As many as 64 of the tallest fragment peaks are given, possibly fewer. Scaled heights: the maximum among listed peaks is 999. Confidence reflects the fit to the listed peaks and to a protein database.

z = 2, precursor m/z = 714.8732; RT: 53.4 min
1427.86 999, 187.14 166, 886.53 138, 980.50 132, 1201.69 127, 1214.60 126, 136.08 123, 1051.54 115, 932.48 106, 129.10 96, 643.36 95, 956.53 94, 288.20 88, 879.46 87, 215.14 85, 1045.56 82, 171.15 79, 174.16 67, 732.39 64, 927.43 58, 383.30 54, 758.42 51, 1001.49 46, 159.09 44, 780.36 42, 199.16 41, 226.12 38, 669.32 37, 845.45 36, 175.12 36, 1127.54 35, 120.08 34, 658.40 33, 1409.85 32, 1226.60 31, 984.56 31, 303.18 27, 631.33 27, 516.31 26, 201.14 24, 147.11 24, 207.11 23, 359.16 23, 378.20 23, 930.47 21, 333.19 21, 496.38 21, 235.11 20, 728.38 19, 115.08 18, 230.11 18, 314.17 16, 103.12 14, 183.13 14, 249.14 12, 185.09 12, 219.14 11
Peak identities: 175.12 -> y1+; 288.20 -> y2+; 516.31 -> y4+; 732.39 -> y6+; 879.46 -> y7+; 980.50 -> y8+; 1051.54 -> y9+; 1214.60 -> y10+; 215.14 -> b2+; 378.20 -> b3+; 187.14 -> a2+; 120.08 -> imm. F; 136.08 -> imm. Y
Assignment: TLYATFTDLDIR
Match confidence: almost certain
Other candidates: nothing close
Mods: none; Monoisotopic mass: 1427.7296 Da; Mass error: +1.5 ppm; Explained intensity: 28%; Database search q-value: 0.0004; Observed mass: 1427.732 Da

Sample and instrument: The digestion used trypsin.